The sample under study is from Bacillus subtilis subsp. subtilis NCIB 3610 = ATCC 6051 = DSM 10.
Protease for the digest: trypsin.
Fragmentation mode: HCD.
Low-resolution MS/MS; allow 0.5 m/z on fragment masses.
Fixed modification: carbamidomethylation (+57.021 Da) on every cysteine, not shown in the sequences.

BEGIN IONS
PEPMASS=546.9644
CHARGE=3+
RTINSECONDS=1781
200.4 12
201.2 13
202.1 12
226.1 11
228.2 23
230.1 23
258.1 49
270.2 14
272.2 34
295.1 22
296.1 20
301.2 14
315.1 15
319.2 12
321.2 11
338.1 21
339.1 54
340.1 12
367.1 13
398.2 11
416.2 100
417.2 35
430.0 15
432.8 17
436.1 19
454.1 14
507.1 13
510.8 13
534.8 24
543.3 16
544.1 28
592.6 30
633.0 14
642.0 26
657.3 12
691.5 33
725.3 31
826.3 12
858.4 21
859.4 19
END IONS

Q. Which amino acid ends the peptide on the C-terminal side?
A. Arginine (R)

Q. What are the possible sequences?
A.
- AWVVYGHTPVKEPR, secure, 99%

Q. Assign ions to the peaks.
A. 201.2 [y3++], 230.1 [a2], 258.1 [b2], 272.2 [y2], 339.1 [b3-H2O or b6++], 398.2 [b7-H2O++], 510.8 [y9++], 592.6 [y10++], 642.0 [y11++], 691.5 [y12++], 725.3 [y6]

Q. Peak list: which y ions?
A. y2, y3, y6, y9, y10, y11 and y12.